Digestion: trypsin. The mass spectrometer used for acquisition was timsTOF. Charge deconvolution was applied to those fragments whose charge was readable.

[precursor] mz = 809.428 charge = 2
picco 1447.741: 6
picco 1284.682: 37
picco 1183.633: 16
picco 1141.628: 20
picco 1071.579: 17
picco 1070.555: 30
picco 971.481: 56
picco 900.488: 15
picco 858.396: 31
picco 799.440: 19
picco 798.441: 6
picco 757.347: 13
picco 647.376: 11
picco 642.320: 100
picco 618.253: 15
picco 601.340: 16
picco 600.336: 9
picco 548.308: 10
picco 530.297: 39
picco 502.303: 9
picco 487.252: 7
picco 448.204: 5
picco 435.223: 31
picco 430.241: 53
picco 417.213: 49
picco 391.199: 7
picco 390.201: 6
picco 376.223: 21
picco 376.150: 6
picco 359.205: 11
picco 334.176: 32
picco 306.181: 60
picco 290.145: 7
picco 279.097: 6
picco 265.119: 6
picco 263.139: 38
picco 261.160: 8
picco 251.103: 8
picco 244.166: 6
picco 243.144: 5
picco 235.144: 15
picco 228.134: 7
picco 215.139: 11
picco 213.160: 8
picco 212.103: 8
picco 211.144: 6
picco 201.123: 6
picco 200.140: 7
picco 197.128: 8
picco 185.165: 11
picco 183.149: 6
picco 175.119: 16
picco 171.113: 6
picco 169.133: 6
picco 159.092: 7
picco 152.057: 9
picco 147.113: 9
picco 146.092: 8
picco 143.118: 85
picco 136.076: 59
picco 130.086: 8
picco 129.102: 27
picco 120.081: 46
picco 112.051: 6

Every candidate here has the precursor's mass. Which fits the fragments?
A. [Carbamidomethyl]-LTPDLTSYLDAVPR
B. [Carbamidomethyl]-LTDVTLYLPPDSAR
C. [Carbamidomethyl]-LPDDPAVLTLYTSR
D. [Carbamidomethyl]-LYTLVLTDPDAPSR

(D)
Match counts for b and y ions: 3 for A, 4 for B, 3 for C and 16 for D.

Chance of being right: 0.85
Matched peaks:
- y1, 175.119
- y3, 359.205
- y4, 430.241
- y6, 642.320
- y7, 757.347
- y8, 858.396
- y9, 971.481
- y10, 1070.555
- y11, 1183.633
- y12, 1284.682
- y13, 1447.741
- b1, 171.113
- b2, 334.176
- b3, 435.223
- b4, 548.308
- b5, 647.376
- b3-H2O, 417.213
- b4-H2O, 530.297
- a1, 143.118
- a2, 306.181
- int. LV-CO, 185.165
- int. TL-H2O, 197.128
- int. LV, 213.160
- int. TL, 215.139
- int. YT, 265.119
- imm(Y), 136.076